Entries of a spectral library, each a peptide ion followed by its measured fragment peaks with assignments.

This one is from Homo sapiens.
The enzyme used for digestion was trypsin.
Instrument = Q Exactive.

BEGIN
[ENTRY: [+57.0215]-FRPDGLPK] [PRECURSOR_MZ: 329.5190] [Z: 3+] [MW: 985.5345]
ProductMz,norm. int.,annotation
177.103,1.00,a1
244.166,0.98,y2
132.081,0.84,
174.992,0.60,
129.103,0.53,y1-H2O
585.279,0.48,
287.151,0.45,
147.113,0.38,y1
176.989,0.24,
539.294,0.22,
630.299,0.22,b5
226.155,0.22,y2-H2O
218.612,0.19,
316.177,0.19,
112.087,0.19,immonium R-NH3
130.087,0.18,y1-NH3
185.104,0.17,
115.087,0.14,
120.081,0.13,immonium F
116.071,0.11,
270.109,0.11,internal PDG
414.271,0.10,y4
511.298,0.09,
369.187,0.08,internal RPD
355.198,0.08,
252.997,0.08,
528.257,0.08,
213.087,0.07,
143.082,0.07,
698.362,0.06,
101.108,0.05,immonium K
426.208,0.04,internal RPDG
251.000,0.04,
337.185,0.04,
529.297,0.04,y5
383.194,0.04,internal PDGL
573.273,0.03,b4
143.118,0.03,
147.126,0.03,
138.066,0.03,
227.137,0.03,y2-NH3
743.381,0.03,b6
209.129,0.03,
157.109,0.03,
313.679,0.03,y6++
257.130,0.02,
391.729,0.02,y7++
END
Certainty: 85%